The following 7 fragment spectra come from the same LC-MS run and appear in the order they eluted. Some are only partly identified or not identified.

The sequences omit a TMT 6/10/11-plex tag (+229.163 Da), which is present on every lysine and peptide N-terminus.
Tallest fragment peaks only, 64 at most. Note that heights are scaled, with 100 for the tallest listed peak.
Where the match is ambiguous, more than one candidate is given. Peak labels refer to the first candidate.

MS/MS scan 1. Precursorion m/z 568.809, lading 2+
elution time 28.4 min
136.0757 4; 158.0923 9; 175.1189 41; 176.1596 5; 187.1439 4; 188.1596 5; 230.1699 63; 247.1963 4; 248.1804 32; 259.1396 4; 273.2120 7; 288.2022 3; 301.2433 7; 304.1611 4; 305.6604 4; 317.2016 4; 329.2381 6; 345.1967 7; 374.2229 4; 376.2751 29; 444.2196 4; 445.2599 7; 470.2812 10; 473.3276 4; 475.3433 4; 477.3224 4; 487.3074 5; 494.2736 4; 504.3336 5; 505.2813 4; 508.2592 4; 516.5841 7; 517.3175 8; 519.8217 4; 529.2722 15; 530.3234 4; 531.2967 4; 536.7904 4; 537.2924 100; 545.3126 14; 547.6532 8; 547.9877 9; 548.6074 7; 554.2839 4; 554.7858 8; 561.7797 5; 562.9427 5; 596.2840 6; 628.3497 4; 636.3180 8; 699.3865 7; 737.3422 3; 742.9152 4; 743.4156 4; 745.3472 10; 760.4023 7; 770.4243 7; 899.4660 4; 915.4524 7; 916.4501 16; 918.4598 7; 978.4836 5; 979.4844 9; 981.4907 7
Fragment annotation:
y1-NH3	158.0923
y1	175.1189
whole tag	230.1699
y2-NH3	259.1396
b3	487.3074
y7	737.3422
b6	760.4023
First choice: GISSGETTR
ID confidence: 0.70

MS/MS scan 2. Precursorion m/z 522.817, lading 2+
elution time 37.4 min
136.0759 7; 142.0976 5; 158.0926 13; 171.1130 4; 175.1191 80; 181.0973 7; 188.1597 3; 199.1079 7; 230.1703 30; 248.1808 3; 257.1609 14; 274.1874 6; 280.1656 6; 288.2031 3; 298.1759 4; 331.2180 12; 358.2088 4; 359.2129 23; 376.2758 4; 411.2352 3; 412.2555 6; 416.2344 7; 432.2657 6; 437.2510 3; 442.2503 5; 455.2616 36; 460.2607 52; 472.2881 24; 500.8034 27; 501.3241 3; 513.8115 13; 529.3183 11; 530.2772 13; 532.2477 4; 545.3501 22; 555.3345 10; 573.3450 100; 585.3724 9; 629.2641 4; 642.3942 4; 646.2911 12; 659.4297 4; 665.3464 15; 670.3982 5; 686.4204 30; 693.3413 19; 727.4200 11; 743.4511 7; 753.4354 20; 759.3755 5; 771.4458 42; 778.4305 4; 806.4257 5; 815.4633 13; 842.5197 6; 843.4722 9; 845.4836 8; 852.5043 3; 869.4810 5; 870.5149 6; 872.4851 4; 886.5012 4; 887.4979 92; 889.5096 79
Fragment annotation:
y1-NH3	158.0926
int. PT-CO	171.1130
y1	175.1191
int. PT-H2O	181.0973
int. PT	199.1079
whole tag	230.1703
y2-NH3	257.1609
y2	274.1874
int. PTV-H2O	280.1656
int. PTV	298.1759
a1	331.2180
y3-NH3	358.2088
b1	359.2129
a2	432.2657
b2-H2O	442.2503
y4-NH3	455.2616
b2	460.2607
y4	472.2881
prec-H2O^2	513.8115
a3	545.3501
b3-H2O	555.3345
b3	573.3450
y5	585.3724
b4	670.3982
y6	686.4204
a5	743.4511
b5-H2O	753.4354
b5	771.4458
a6	842.5197
b6-H2O	852.5043
b6	870.5149
First choice: ETIPTVR
ID confidence: 0.90
Explained intensity: 60%

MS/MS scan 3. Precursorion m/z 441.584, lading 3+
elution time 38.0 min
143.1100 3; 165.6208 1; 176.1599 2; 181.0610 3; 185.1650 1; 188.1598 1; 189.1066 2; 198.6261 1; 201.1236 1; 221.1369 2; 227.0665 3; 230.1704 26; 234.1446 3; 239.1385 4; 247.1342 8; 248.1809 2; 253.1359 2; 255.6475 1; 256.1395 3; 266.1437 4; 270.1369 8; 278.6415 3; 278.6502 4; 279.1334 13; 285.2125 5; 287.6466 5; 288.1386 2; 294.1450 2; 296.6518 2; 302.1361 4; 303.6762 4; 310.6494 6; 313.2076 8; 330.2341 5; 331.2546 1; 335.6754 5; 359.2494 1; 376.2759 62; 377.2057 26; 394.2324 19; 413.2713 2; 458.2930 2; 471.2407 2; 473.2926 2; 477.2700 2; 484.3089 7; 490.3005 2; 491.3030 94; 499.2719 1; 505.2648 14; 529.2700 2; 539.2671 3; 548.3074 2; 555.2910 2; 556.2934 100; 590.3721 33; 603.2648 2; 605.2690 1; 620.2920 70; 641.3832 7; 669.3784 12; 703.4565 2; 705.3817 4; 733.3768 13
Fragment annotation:
whole tag	230.1704
y1-NH3	359.2494
y1	376.2759
b1	377.2057
y2-H2O	473.2926
a2	477.2700
y2	491.3030
b2	505.2648
b3-CH4SO	556.2934
y3	590.3721
b3-NH3	603.2648
b3	620.2920
b4-CH4SO	669.3784
y4	703.4565
a4	705.3817
b4	733.3768
First choice: M[Oxidation]QDLVDK
ID confidence: 0.99
Explained intensity: 72%

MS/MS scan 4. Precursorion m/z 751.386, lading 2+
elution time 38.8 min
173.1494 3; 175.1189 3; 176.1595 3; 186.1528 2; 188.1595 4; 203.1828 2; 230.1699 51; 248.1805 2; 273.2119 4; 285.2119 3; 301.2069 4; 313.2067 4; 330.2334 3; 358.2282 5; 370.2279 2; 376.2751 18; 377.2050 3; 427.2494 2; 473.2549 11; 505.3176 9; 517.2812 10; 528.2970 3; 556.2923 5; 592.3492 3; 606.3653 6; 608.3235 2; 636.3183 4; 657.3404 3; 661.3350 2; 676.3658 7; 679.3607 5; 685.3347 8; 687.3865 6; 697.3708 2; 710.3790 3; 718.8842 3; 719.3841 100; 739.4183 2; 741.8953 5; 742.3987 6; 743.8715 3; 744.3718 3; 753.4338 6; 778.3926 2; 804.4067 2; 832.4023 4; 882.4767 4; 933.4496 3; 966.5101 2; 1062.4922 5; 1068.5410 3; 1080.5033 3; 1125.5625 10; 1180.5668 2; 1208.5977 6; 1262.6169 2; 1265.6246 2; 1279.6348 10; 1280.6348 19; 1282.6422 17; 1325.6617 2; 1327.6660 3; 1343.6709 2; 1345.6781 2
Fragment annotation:
whole tag	230.1699
b2-CH4SO	370.2279
y1	376.2751
b1	377.2050
b3-CH4SO	427.2494
y2	505.3176
b4-CH4SO	556.2923
y3	606.3653
b5-CH4SO	685.3347
prec-CH4SO^2	719.3841
y4	753.4338
b6-CH4SO	832.4023
y5	882.4767
b7-CH4SO	933.4496
b8-CH4SO	1062.4922
y7	1068.5410
y8	1125.5625
First choice: M[Oxidation]GGEEFTEK
ID confidence: 0.90
Explained intensity: 55%

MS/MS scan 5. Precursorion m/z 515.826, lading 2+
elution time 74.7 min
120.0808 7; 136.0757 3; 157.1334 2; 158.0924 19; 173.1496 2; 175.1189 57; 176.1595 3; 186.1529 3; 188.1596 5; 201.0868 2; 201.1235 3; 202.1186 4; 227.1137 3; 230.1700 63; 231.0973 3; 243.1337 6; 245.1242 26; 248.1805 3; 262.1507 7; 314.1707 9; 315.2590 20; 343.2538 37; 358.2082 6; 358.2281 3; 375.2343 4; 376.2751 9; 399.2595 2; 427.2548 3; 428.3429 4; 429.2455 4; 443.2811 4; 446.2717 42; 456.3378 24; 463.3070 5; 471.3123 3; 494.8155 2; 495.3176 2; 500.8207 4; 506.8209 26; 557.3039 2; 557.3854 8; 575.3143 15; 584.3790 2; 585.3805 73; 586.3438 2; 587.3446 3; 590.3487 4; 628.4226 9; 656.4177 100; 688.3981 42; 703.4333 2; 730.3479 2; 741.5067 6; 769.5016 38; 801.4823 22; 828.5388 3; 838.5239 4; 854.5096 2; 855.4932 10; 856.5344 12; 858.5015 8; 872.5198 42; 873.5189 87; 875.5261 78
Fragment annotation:
y1-NH3	158.0924
y1	175.1189
int. EA	201.0868
int. IS	201.1235
whole tag	230.1700
int. IE	243.1337
y2-NH3	245.1242
y2	262.1507
int. IEA	314.1707
a1	315.2590
b1	343.2538
y3-NH3	358.2082
y3	375.2343
int. IEAI	427.2548
a2	428.3429
y4-NH3	429.2455
y4	446.2717
b2	456.3378
prec-H2O^2	506.8209
y5-H2O	557.3039
a3	557.3854
y5	575.3143
b3	585.3805
a4	628.4226
b4	656.4177
y6	688.3981
a5	741.5067
b5	769.5016
a6	828.5388
b6-H2O	838.5239
b6	856.5344
First choice: LIEAISR
ID confidence: 0.65
Lower-ranked matches: LLEALSR, probability 0.25

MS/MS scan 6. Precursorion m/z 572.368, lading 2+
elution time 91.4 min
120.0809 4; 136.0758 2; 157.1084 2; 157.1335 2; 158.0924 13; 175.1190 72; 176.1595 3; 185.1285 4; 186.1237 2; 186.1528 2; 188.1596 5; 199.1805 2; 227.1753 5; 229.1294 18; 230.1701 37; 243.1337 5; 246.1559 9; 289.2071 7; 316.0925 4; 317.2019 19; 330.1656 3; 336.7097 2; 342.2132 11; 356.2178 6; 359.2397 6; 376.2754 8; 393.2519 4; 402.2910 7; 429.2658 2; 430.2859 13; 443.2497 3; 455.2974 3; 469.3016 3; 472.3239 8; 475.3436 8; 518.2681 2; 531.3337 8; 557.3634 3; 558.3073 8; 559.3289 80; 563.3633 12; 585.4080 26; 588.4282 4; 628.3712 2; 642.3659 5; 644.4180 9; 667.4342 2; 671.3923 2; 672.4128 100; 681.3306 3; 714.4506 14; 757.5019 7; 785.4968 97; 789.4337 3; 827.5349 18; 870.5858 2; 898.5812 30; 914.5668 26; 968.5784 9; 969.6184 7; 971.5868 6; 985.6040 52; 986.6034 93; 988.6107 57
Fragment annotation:
y1-H2O	157.1084
int. LA-CO	157.1335
y1-NH3	158.0924
y1	175.1190
int. LA	185.1285
int. IL-CO	199.1805
int. IL	227.1753
y2-NH3	229.1294
whole tag	230.1701
int. LE	243.1337
y2	246.1559
a1	289.2071
b1	317.2019
y3-NH3	342.2132
int. LEI	356.2178
y3	359.2397
a2	402.2910
b2	430.2859
y4-NH3	455.2974
int. LEIL	469.3016
y4	472.3239
a3	531.3337
b3	559.3289
prec-H2O^2	563.3633
y5	585.4080
a4	644.4180
b4	672.4128
y6	714.4506
a5	757.5019
b5	785.4968
y7	827.5349
a6	870.5858
b6	898.5812
b7	969.6184
First choice: SLEILLAR
ID confidence: 0.99
Explained intensity: 67%

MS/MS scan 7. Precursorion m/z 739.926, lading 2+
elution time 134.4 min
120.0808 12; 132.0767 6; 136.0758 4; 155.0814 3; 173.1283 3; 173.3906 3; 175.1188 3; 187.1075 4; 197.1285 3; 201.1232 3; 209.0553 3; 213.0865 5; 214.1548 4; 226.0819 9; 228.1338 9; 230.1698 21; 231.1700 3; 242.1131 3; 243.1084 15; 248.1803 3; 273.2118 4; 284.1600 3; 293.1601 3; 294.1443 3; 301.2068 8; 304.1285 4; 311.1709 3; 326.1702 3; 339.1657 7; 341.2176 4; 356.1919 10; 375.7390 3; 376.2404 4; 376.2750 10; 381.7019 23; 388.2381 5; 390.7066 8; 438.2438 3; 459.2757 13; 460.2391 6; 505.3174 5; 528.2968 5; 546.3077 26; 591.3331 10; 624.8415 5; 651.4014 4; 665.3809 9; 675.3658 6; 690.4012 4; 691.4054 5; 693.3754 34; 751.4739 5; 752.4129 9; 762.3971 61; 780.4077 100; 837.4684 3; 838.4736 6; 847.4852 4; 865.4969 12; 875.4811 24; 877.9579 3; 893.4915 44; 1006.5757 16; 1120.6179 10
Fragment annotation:
imm(F)	120.0808
int. SI-CO	173.1283
int. SI	201.1232
int. LN	228.1338
whole tag	230.1698
y2	231.1700
int. NQ	243.1084
a1	273.2118
b1	301.2068
y3-H2O	341.2176
int. LNQ	356.1919
b2	388.2381
b3	459.2757
b4-H2O	528.2968
b4	546.3077
a5	665.3809
b5-H2O	675.3658
b5	693.3754
a6	752.4129
b6-H2O	762.3971
b6	780.4077
a7	865.4969
b7-H2O	875.4811
b7	893.4915
b8	1006.5757
b9	1120.6179
First choice: ASASFSILNQLV
ID confidence: 0.99
Explained intensity: 71%

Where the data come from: The sample comes from Drosophila melanogaster. Recorded for this sample: run type: fraction series; strain: w1118; material: thorax (skeletal muscle), male; mixed conditions: age 1 week and 8 weeks; fraction: 7. Protease: trypsin. The instrument was Orbitrap Fusion, and the fragmentation method was HCD.